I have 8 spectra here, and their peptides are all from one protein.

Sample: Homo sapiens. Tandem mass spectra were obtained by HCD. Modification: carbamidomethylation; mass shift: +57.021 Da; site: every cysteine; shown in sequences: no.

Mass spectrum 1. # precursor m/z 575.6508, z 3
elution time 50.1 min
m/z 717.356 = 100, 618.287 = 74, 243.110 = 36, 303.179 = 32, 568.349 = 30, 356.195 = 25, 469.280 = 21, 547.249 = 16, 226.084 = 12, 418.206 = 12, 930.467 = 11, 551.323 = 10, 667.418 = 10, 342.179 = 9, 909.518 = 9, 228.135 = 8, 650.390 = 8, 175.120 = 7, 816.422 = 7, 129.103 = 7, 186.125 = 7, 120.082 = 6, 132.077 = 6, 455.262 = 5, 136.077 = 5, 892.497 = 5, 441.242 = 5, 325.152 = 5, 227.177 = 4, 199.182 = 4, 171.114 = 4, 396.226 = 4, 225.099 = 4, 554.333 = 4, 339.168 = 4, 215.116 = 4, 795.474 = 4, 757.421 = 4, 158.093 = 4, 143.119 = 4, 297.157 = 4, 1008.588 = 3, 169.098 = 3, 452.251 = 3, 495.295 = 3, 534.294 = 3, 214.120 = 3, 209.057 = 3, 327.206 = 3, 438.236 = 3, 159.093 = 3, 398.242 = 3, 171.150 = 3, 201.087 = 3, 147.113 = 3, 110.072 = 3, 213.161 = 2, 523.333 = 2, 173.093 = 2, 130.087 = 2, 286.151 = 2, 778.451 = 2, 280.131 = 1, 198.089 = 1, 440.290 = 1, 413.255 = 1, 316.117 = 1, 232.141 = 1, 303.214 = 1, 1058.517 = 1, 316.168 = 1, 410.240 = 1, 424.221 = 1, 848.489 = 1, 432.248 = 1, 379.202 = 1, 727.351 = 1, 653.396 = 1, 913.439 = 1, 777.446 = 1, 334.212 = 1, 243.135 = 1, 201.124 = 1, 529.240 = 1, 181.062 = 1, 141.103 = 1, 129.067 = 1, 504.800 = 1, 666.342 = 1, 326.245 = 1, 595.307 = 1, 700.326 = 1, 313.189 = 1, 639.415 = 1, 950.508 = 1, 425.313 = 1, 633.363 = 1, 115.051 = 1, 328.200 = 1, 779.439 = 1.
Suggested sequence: NQLLVVQNVVAEDAGR
P(correct): 0.99
Assignments:
  717.356 y7
  618.287 y6
  243.110 b2
  303.179 y3
  568.349 b5
  356.195 b3
  469.280 b4
  547.249 y5
  226.084 b2-17
  418.206 y4
  930.467 y9
  551.323 b5-17
  667.418 b6
  342.179 internal VQN
  909.518 b8
  228.135 internal VQ
  650.390 b6-17
  175.120 y1
  816.422 y8
  186.125 internal NV-28
  892.497 b8-17
  227.177 internal LL
  199.182 internal LL-28
  171.114 internal VA
  225.099 b2-18
  339.168 b3-17
  215.116 a2
  795.474 b7
  158.093 y1-17
  143.119 internal VA-28
  1008.588 b9
  452.251 b4-17
  214.120 internal NV
  327.206 internal VVQ
  201.087 internal AE
  213.161 internal LV
  173.093 internal AE-28
  286.151 y3-17
  778.451 b7-17
  440.290 internal LVVQ
  316.117 internal AED
  232.141 y2
  913.439 y9-17
  529.240 y5-18
  129.067 internal AG
  326.245 internal LLV
  700.326 y7-17
  313.189 internal NVV
  425.313 internal LLVV
  328.200 a3

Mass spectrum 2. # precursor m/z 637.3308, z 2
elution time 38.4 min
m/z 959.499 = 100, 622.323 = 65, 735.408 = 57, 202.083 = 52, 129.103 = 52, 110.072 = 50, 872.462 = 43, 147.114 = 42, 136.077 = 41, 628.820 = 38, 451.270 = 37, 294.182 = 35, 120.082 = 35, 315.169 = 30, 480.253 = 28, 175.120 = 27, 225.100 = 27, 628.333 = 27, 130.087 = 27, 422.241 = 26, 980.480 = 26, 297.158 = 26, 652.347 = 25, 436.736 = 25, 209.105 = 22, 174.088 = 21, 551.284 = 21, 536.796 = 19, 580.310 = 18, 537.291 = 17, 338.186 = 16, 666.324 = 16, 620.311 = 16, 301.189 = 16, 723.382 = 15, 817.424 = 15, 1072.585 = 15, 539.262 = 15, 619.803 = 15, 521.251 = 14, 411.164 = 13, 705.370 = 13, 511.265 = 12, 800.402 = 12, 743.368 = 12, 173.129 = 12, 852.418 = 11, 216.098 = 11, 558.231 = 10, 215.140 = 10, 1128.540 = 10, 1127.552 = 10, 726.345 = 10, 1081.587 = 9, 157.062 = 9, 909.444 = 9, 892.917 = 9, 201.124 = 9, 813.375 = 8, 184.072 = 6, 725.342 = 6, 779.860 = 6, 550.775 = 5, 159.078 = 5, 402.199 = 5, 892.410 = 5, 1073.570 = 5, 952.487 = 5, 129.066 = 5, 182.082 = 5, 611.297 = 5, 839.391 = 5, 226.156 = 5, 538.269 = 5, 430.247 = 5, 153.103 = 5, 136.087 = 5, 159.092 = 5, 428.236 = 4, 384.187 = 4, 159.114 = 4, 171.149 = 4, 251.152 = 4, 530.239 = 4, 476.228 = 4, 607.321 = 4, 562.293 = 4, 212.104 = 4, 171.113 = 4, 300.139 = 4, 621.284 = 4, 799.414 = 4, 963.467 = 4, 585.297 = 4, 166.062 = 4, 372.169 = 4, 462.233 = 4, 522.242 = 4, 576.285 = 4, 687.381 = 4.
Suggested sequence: NSISHIAEGAFK
P(correct): 0.90
Assignments:
  959.499 y9
  622.323 y6
  735.408 y7
  202.083 b2
  129.103 y1-18
  110.072 H immonium
  872.462 y8
  147.114 y1
  628.820 precursor-17^2+
  451.270 internal ISHI
  294.182 y2
  120.082 F immonium
  315.169 b3
  480.253 y9^2+
  225.100 internal SH
  628.333 precursor-18^2+
  130.087 y1-17
  422.241 y4
  980.480 b10
  297.158 b3-18
  652.347 b6
  436.736 y8^2+
  174.088 a2
  551.284 y5
  536.796 y10^2+
  580.310 y11^2+
  338.186 internal ISH
  723.382 b7
  1072.585 y10
  539.262 b5
  521.251 b5-18
  705.370 b7-18
  511.265 a5
  173.129 internal SI-28
  852.418 b8
  1127.552 b11
  909.444 b9
  201.124 internal SI
  184.072 b2-18
  402.199 b4
  892.410 b9-17
  952.487 a10
  129.066 internal GA
  384.187 b4-18
  251.152 internal HI
  963.467 b10-17

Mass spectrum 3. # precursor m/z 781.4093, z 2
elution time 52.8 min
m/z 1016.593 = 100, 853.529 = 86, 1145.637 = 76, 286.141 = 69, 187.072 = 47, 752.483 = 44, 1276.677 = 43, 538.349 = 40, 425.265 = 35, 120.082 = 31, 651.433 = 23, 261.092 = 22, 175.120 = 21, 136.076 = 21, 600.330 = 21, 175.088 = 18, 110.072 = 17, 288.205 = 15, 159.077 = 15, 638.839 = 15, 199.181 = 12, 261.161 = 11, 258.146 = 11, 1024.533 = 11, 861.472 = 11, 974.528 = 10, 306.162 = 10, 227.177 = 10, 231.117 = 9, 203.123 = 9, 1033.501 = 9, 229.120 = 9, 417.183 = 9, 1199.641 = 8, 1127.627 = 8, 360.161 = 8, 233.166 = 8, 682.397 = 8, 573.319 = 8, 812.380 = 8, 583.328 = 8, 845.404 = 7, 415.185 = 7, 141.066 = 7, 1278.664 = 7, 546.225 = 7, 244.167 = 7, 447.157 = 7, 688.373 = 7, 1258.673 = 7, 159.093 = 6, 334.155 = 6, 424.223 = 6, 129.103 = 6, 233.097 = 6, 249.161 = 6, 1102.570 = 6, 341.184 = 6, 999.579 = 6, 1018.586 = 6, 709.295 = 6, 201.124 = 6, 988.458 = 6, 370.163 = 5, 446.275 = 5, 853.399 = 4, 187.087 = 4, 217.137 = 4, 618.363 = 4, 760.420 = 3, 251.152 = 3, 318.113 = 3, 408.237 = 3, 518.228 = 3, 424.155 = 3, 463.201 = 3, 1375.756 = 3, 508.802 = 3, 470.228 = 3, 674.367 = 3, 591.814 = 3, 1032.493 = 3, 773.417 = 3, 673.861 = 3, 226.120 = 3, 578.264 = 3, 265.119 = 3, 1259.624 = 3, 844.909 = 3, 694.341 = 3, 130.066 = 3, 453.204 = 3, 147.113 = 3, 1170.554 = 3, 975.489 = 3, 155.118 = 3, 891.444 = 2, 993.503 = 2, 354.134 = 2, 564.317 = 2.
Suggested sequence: GEVMEYTTILHLR
P(correct): 0.99
Assignments:
  1016.593 y8
  853.529 y7
  1145.637 y9
  286.141 b3
  187.072 b2
  752.483 y6
  1276.677 y10
  538.349 y4
  425.265 y3
  651.433 y5
  261.092 internal ME
  175.120 y1
  136.076 Y immonium
  110.072 H immonium
  288.205 y2
  159.077 a2
  638.839 y10^2+
  199.181 internal IL-28
  258.146 a3
  227.177 internal IL
  231.117 internal VM
  203.123 internal VM-28
  229.120 internal EV
  417.183 b4
  1127.627 y9-18
  360.161 internal EVM
  573.319 y9^2+
  546.225 b5
  688.373 y11^2+
  1258.673 y10-18
  233.097 internal ME-28
  709.295 b6
  201.124 internal EV-28
  251.152 internal LH
  408.237 y3-17
  518.228 a5
  424.155 internal MEY
  1375.756 y11
  508.802 y8^2+
  265.119 internal YT
  564.317 y9-18^2+

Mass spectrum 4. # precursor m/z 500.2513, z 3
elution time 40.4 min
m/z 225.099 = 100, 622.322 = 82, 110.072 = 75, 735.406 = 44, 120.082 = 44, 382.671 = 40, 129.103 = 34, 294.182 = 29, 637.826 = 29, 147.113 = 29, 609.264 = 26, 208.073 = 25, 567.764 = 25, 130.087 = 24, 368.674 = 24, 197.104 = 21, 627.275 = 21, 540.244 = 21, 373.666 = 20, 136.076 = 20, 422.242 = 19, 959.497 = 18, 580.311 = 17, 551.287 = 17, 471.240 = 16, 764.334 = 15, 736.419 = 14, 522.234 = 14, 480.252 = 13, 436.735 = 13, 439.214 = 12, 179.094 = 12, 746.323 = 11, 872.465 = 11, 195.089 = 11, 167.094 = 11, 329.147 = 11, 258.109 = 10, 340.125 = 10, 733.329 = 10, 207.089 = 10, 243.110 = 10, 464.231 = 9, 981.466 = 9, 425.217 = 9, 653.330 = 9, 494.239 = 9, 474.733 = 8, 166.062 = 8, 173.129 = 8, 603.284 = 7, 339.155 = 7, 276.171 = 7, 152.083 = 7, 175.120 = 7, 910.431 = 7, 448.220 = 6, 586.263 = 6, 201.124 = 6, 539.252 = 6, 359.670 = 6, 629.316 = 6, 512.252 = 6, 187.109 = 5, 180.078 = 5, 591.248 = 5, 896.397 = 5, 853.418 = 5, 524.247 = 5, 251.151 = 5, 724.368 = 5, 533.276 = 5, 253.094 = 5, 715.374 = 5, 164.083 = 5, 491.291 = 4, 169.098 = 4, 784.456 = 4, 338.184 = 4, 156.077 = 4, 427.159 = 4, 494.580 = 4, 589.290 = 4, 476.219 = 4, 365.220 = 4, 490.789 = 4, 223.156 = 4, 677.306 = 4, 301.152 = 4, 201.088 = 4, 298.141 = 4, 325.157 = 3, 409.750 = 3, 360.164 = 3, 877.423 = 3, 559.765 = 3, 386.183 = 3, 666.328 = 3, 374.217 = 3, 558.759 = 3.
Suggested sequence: SHN(deam)SISHIAEGAFK
P(correct): 0.99
Assignments:
  225.099 b2
  622.322 y6
  110.072 H immonium
  735.406 y7
  120.082 F immonium
  382.671 b7^2+
  129.103 y1-18
  294.182 y2
  637.826 y12^2+
  147.113 y1
  609.264 b6-18
  567.764 b11^2+
  130.087 y1-17
  197.104 a2
  627.275 b6
  540.244 b5
  373.666 b7-18^2+
  422.242 y4
  959.497 y9
  580.311 y11^2+
  551.287 y5
  471.240 y13^3+
  764.334 b7
  522.234 b5-18
  480.252 y9^2+
  436.735 y8^2+
  439.214 b8^2+
  746.323 b7-18
  872.465 y8
  329.147 internal AEGA
  258.109 internal AEG
  340.125 b3
  207.089 b2-18
  425.217 internal SISH
  474.733 b9^2+
  173.129 internal SI-28
  603.284 b12^2+
  276.171 y2-18
  201.124 internal SI
  539.252 b10^2+
  629.316 y12-17^2+
  512.252 a5
  251.151 internal HI
  533.276 y5-18
  253.094 internal HN(deam)
  338.184 internal ISH
  427.159 b4
  365.220 y3
  223.156 internal HI-28
  201.088 internal AE
  877.423 b8
  558.759 b11-18^2+

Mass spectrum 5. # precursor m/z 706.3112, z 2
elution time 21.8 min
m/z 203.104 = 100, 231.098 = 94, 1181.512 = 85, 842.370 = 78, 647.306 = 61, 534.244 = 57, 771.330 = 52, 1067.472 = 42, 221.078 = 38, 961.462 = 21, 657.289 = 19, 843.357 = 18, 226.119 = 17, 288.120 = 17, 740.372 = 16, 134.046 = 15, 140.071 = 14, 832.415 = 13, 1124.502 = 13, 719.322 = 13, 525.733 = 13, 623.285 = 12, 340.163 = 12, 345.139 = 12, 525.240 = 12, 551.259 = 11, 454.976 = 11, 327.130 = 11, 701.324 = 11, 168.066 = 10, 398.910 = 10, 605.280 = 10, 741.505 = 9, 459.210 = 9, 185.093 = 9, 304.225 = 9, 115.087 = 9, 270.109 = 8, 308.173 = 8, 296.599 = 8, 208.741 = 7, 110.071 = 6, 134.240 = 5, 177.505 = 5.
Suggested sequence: TEGGPQANGHIESN(deam)
P(correct): 0.99
Assignments:
  203.104 a2
  231.098 b2
  842.370 y8
  534.244 y10^2+
  771.330 y7
  1067.472 y10
  221.078 y2
  657.289 y6
  226.119 internal PQ
  288.120 b3
  134.046 y1
  1124.502 y11
  525.733 y10-17^2+
  623.285 b7-18
  340.163 internal GGPQ
  345.139 b4
  525.240 y10-18^2+
  327.130 b4-18
  605.280 internal PQANGH
  270.109 b3-18
  308.173 internal GHI
  110.071 H immonium

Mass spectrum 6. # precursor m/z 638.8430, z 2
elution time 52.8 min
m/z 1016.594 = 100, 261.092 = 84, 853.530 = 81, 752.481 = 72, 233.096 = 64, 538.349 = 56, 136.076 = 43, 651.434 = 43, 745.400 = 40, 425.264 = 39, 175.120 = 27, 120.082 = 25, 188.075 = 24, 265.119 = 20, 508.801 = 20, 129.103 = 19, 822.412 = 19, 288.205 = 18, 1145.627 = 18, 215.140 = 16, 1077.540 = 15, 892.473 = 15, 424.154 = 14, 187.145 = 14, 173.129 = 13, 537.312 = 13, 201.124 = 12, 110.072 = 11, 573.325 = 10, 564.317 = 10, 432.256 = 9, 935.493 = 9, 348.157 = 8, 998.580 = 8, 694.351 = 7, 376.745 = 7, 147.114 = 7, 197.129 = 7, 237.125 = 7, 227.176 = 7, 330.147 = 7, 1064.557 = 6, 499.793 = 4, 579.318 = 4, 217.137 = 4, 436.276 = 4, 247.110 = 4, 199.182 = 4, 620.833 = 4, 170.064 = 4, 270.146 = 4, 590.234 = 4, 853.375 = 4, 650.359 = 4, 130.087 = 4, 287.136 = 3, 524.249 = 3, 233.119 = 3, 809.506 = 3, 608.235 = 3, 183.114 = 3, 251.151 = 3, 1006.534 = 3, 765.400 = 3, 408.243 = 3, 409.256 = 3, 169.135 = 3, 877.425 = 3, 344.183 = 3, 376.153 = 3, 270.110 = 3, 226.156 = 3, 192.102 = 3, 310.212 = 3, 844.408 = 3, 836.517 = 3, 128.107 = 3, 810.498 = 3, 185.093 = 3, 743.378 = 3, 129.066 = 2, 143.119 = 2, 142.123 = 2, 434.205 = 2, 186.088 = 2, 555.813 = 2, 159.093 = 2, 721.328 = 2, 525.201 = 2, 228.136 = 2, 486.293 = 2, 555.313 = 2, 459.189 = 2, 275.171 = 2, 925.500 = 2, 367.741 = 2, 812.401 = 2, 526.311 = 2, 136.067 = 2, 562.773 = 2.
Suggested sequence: MEYTTILHLR
P(correct): 0.99
Assignments:
  1016.594 y8
  261.092 b2
  853.530 y7
  752.481 y6
  233.096 a2
  538.349 y4
  136.076 Y immonium
  651.434 y5
  425.264 y3
  175.120 y1
  265.119 internal YT
  508.801 y8^2+
  288.205 y2
  1145.627 y9
  424.154 b3
  110.072 H immonium
  573.325 y9^2+
  564.317 y9-18^2+
  998.580 y8-18
  376.745 y6^2+
  237.125 internal YT-28
  227.176 internal IL
  499.793 y8-18^2+
  247.110 internal YT-18
  199.182 internal IL-28
  608.235 b5-18
  251.151 internal LH
  721.328 b6-18
  525.201 b4
  367.741 y6-18^2+
Probably mixed in: TLELGAFDGLSR [z=2] - b2 215.140, b3 344.183, y4 432.256, y6 694.351, y8 822.412, y9 935.493

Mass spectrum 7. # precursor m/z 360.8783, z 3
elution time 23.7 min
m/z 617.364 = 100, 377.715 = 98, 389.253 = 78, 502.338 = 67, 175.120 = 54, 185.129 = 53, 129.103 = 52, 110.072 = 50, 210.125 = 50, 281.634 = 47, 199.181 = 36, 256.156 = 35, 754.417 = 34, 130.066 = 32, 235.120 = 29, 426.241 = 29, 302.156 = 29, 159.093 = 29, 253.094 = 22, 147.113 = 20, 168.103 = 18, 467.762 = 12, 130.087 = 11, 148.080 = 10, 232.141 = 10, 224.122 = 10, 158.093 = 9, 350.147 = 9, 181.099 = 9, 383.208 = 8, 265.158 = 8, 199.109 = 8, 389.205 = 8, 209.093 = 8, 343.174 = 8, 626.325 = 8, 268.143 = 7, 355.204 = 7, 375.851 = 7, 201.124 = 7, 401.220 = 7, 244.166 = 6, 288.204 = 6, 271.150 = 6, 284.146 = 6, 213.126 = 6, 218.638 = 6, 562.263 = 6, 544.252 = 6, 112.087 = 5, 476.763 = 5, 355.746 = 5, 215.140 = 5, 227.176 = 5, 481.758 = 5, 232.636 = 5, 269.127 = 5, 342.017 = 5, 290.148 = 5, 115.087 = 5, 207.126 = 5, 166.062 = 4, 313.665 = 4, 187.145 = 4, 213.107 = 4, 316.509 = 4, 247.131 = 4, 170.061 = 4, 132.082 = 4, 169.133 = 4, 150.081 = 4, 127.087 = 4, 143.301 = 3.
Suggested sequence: KTPHDITIR
P(correct): 0.99
Assignments:
  617.364 y5
  377.715 y6^2+
  389.253 y3
  502.338 y4
  175.120 y1
  110.072 H immonium
  281.634 b5-17^2+
  754.417 y6
  235.120 internal PH
  426.241 y7^2+
  253.094 internal HD
  467.762 y8-18^2+
  224.122 b4-17^2+
  158.093 y1-17
  350.147 internal PHD
  181.099 internal TP-18
  199.109 internal TP
  355.204 precursor-17^3+
  288.204 y2
  213.126 b2-17
  562.263 b5-17
  112.087 R-17 immonium
  476.763 y8^2+
  215.140 internal IT
  232.636 b4^2+
  290.148 b5^2+
  207.126 internal PH-28
  187.145 internal IT-28

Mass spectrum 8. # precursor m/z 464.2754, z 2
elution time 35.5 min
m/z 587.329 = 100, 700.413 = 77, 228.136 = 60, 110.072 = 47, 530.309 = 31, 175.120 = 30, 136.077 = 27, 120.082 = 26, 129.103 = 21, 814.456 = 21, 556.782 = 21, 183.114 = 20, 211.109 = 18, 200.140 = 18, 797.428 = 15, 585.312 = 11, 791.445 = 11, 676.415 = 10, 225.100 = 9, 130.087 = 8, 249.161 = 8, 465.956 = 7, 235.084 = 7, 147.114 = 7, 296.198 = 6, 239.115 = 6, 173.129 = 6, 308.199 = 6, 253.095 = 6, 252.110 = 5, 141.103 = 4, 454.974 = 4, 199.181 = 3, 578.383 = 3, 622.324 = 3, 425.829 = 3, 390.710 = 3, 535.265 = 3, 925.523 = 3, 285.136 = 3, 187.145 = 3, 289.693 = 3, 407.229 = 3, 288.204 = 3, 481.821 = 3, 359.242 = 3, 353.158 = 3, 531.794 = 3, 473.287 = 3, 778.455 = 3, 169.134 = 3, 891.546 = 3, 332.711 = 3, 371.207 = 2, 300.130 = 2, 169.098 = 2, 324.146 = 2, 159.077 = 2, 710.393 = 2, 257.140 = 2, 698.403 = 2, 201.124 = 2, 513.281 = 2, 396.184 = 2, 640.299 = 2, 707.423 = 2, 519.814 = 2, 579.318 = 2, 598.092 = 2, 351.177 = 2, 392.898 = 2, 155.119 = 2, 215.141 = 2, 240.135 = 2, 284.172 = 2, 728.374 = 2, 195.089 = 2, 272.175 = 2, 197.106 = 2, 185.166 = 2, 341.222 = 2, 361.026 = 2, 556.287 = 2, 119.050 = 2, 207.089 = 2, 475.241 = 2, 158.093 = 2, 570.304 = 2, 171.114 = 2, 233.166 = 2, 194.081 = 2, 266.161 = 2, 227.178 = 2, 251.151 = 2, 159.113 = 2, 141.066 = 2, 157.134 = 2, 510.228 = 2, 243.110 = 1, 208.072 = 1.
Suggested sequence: LNLGGNAIR
P(correct): 0.99
Assignments:
  587.329 y6
  700.413 y7
  228.136 b2
  530.309 y5
  175.120 y1
  814.456 y8
  211.109 b2-17
  200.140 a2
  797.428 y8-17
  288.204 y2
  359.242 y3
  473.287 y4
  300.130 internal GGNA
  257.140 y5-17^2+
  513.281 y5-17
  341.222 b3
  158.093 y1-17
  570.304 y6-17
  171.114 internal LG
  243.110 internal GNA

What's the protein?
Leucine-rich repeats and immunoglobulin-like domains protein 1 (LRIG1, Q96JA1).

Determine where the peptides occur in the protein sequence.
SHNSISHIAEGAFK (339-352), NSISHIAEGAFK (341-352), LNLGGNAIR (411-419), GEVMEYTTILHLR (553-565), MEYTTILHLR (556-565), KTPHDITIR (603-611), NQLLVVQNVVAEDAGR (745-760), TEGGPQANGHIESN (859-872).

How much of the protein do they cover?
75 of 1093 amino acid residues (7%).